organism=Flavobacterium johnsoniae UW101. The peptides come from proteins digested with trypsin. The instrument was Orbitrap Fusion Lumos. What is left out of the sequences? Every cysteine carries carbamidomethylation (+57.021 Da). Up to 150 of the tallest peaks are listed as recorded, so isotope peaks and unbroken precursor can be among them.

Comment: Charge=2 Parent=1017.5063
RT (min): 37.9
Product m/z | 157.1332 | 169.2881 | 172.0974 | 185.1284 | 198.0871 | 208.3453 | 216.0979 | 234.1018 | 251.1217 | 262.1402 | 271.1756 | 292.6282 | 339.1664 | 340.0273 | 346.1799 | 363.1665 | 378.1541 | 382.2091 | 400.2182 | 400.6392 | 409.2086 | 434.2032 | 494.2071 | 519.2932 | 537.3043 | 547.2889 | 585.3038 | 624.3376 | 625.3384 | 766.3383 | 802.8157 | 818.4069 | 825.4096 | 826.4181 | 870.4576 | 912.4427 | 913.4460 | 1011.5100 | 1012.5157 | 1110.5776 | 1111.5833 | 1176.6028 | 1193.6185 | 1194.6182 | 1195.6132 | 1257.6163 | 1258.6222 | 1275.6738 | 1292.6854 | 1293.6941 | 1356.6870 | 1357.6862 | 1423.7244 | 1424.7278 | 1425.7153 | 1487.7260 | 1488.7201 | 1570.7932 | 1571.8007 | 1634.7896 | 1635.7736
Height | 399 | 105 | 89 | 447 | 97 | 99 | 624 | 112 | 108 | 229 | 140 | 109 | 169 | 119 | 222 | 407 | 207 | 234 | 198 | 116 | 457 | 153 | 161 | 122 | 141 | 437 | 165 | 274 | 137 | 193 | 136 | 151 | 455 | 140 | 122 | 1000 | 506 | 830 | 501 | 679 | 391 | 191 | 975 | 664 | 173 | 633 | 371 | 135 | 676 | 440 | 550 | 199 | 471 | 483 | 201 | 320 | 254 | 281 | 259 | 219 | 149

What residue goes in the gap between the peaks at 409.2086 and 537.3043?
The two peaks differ by 128.0957; this matches lysine (K), residue mass 128.0950.

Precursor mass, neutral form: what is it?
First m/z − 1.00728, then × 2: 2032.998 Da.

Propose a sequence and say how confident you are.
- ALSQFMVM[Oxidation]VVSSNSKFDK [very high, 99%]

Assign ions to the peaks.
a2: 157.13
b2: 185.13
SQ-18 internal: 198.09
SQ internal: 216.10
y2: 262.14
VM[Oxidation]V internal: 346.18
SQF internal: 363.17
MVM[Oxidation] internal: 378.15
b4-18: 382.21
b4: 400.22
y3: 409.21
SQFM internal: 494.21
y4-18: 519.29
y4: 537.30
b5: 547.29
y5: 624.34
y5 13C: 625.34
y7: 825.41
y7 13C: 826.42
y8: 912.44
y8 13C: 913.45
y9: 1011.51
y9 13C: 1012.52
y10: 1110.58
y10 13C: 1111.58
y11-64: 1193.62
y11-64 13C: 1194.62
y11-64 13C2: 1195.61
y11: 1257.62
y11 13C: 1258.62
y12-64: 1292.69
y12-64 13C: 1293.69
y12: 1356.69
y12 13C: 1357.69
y13-64: 1423.72
y13-64 13C: 1424.73
y13: 1487.73
y13 13C: 1488.72
y14-64: 1570.79
y14-64 13C: 1571.80
y14: 1634.79

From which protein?
Cytochrome-c peroxidase (Fjoh_5007, A5F9V9), residues 179 to 196.

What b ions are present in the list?
b2, b4 and b5.